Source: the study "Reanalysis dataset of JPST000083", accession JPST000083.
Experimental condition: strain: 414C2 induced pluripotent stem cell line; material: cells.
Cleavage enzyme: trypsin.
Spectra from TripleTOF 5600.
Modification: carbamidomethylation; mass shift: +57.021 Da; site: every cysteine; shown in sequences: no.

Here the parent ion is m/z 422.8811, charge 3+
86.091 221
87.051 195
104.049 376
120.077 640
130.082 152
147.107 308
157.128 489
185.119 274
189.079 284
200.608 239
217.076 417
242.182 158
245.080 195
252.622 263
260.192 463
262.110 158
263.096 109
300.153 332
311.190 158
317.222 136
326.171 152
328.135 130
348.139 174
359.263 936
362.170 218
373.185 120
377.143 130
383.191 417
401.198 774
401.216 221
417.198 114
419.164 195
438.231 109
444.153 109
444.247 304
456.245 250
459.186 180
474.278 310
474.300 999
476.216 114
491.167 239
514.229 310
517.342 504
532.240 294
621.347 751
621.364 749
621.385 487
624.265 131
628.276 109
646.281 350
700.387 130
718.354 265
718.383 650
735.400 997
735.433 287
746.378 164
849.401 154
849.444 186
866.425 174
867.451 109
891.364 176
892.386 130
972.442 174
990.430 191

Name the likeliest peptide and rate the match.
ALDTMNFDVIK
Estimated probability: 0.99
Other candidates: nothing close

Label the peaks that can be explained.
260.192 y(2), 359.263 y(3), 735.400 y(6), 300.153 b(3), 401.198 b(4), 532.240 b(5), 646.281 b(6), 383.191 b(4)-H2O, 514.229 b(5)-H2O, 628.276 b(6)-H2O, 362.170 internal FDV, 377.143 internal NFD

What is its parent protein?
Polyadenylate-binding protein 1 (PABPC1, P11940), residues 68 to 78; the same sequence is also encoded elsewhere (other genes: 2).

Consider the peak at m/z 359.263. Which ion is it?
The signal at m/z 359.263 corresponds to y(3), namely the last 3 residues (VIK), charge 1+.